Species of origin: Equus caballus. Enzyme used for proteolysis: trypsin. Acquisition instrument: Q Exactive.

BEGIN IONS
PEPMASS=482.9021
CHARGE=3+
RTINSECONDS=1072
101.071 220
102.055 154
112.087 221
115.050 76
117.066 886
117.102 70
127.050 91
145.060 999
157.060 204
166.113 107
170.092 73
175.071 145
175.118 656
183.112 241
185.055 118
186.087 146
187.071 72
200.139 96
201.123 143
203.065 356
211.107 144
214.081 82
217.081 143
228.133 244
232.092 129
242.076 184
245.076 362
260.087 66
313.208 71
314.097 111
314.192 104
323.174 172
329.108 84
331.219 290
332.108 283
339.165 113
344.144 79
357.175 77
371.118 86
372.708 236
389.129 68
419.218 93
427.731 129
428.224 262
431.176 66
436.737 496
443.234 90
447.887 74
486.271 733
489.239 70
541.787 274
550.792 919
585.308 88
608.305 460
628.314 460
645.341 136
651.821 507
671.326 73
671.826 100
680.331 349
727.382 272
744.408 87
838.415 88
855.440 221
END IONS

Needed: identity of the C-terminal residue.
R = arginine.

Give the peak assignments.
101.071 (imm Q), 102.055 (imm E), 112.087 (imm R-NH3), 117.066 (a2), 127.050 (b2-H2O), 145.060 (b2), 166.113 (y2++), 175.071 (int. SD-CO), 175.118 (y1), 185.055 (int. SD-H2O), 186.087 (int. GQ), 200.139 (int. VQ-CO), 203.065 (int. SD), 214.081 (b3-H2O), 217.081 (int. DE-CO), 228.133 (int. VQ), 232.092 (b3), 242.076 (int. GSD-H2O), 245.076 (int. DE), 260.087 (int. GSD), 313.208 (y2-H2O), 314.097 (int. SDE-H2O), 314.192 (y2-NH3), 323.174 (y5++), 329.108 (b4-H2O), 331.219 (y2), 332.108 (int. SDE), 339.165 (int. EVQ-H2O), 344.144 (int. DEV), 357.175 (int. EVQ), 372.708 (y6++), 389.129 (int. GSDE), 427.731 (y7-H2O++), 428.224 (y7-NH3++), 431.176 (int. SDEV), 436.737 (y7++), 443.234 (y3-NH3), 486.271 (y8++), 541.787 (y9-H2O++), 550.792 (y9++), 608.305 (y10++), 628.314 (y5-NH3), 645.341 (y5), 651.821 (y11++), 671.326 (y12-H2O++), 671.826 (y12-H2O++ M+1), 680.331 (y12++), 727.382 (y6-NH3), 744.408 (y6), 855.440 (y7-NH3)

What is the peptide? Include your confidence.
1) SGSDEVQVGQERR - 0.99